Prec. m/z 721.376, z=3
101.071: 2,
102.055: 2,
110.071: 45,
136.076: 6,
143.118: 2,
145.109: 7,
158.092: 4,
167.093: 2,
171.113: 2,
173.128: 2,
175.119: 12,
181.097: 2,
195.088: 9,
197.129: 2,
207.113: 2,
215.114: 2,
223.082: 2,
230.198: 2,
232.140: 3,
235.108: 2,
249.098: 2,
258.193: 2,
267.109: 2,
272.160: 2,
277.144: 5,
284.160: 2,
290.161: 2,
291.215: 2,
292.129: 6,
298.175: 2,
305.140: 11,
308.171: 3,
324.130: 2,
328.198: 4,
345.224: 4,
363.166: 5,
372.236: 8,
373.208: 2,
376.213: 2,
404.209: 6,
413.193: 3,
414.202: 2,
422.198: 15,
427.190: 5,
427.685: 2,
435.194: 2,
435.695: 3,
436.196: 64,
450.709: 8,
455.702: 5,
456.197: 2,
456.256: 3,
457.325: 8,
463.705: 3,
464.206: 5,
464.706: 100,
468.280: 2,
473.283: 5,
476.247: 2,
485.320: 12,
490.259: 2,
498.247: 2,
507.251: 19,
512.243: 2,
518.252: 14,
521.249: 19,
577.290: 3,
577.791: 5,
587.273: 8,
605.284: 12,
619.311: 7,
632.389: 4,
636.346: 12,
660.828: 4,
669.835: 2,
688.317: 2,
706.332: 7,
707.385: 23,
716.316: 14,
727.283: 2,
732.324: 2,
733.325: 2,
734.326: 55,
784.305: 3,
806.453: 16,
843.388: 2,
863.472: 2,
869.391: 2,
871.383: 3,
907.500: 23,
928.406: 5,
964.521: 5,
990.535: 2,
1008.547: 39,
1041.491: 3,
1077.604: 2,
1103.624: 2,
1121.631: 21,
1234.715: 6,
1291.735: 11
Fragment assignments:
- y1 +R, 175.119
- y2 +G, 232.140
- y3 +L, 345.224
- y4 +Q, 473.283
- y5 +Y, 636.346
- y6 +A, 707.385
- y7 +V, 806.453
- y8 +T, 907.500
- y9 +T, 1008.547
- y10 +L, 1121.631
- y11 +L, 1234.715
- y12 +G, 1291.735
- b1 +(+144.10)-C(+57.02), 305.140
- b2 +V, 404.209
- b3 +N, 518.252
- b4 +S, 605.284
- b5 +E, 734.326
- b6 +H, 871.383
- b6²⁺, 436.196
- b7 +G, 928.406
- b7²⁺, 464.706
- b8 +L, 1041.491
- b8²⁺, 521.249
- b9²⁺ +L, 577.791
- y1-NH3, 158.092
- y2-NH3, 215.114
- y3-NH3, 328.198
- y4-NH3, 456.256
- y9-H2O, 990.535
- y10-H2O, 1103.624
- b4-H2O, 587.273
- b5-H2O, 716.316
- b6-H2O²⁺, 427.190
- b6-NH3²⁺, 427.685
- b7-H2O²⁺, 455.702
- b7-NH3²⁺, 456.197
- b8-H2O²⁺, 512.243
- b11-H2O²⁺, 669.835
- a1, 277.144
- a2, 376.213
- a3, 490.259
- a4, 577.290
- a5, 706.332
- a6, 843.388
- internal-GL-CO, 143.118
- internal-HG-CO, 167.093
- internal-GL, 171.113
- internal-HG, 195.088
- internal-AY-CO, 207.113
- internal-AY, 235.108
- internal-EH-H2O, 249.098
- internal-EH, 267.109
- internal-TVA, 272.160
- internal-YQ, 292.129
- internal-HGL, 308.171
- internal-EHG, 324.130
- internal-AYQ, 363.166
- internal-TTVA, 373.208
- internal-AYQL, 476.247
- imm Q, 101.071
- imm E, 102.055
- imm H, 110.071
- imm Y, 136.076
- cleaved tag, 145.109
Likeliest peptide: (+144.10)-C(+57.02)VNSEHGLLTTVAYQLGR
Est. probability: 0.99
Elemental formula: C90[13C]3H152N27[15N]O29S; Monoisotopic mass: 2161.1072 Da; Explained intensity: 82%; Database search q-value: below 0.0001; Source protein: glycerol kinase (Gykl1, Q8C635); Organism: Mus musculus; Residues whose order the peaks leave open: none

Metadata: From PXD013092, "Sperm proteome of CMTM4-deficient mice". Species: Mus musculus. Proteins were proteolysed with trypsin. Instrument of acquisition: Q Exactive.